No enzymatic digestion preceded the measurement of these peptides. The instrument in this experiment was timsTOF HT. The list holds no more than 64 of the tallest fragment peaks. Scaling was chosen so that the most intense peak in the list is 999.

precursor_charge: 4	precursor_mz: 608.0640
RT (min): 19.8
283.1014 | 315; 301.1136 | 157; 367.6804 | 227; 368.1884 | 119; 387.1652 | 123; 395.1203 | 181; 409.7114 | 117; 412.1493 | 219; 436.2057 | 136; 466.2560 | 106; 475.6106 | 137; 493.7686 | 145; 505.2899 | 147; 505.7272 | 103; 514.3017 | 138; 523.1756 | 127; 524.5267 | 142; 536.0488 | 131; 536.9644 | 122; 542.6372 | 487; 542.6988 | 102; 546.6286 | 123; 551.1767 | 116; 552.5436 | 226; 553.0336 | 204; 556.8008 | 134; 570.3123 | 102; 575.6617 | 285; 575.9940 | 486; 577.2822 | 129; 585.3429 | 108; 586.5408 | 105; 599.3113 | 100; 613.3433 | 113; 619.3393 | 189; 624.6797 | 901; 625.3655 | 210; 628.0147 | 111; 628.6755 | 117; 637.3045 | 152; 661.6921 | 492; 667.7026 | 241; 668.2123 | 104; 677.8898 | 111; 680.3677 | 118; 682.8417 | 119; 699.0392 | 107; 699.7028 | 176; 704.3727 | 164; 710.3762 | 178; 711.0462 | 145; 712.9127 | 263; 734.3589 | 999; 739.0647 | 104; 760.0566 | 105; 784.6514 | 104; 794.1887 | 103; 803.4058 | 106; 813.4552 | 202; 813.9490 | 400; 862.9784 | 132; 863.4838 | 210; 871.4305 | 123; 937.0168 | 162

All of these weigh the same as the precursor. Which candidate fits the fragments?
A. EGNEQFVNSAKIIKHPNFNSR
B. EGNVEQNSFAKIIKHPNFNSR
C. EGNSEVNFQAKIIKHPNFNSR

Candidate A, EGNEQFVNSAKIIKHPNFNSR. Matched b and y ion counts: 16 for A, 11 for B and 11 for C.

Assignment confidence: firm
Peak identities: y6 at 734.3589, y16+++ at 624.6797, y14+++ at 542.6372, y15+++ iso1 at 575.9940, b3-H2O at 283.1014, y15+++ at 575.6617, y12++ at 712.9127, y6++ at 367.6804, b4-H2O at 412.1493, y15++ iso1 at 863.4838, y14++ at 813.4552, y18+++ at 710.3762, b3 at 301.1136, y5 at 637.3045, y12+++ at 475.6106, y7++ at 436.2057, y9++ at 556.8008, y15++ at 862.9784, y7 at 871.4305, y10++ at 613.3433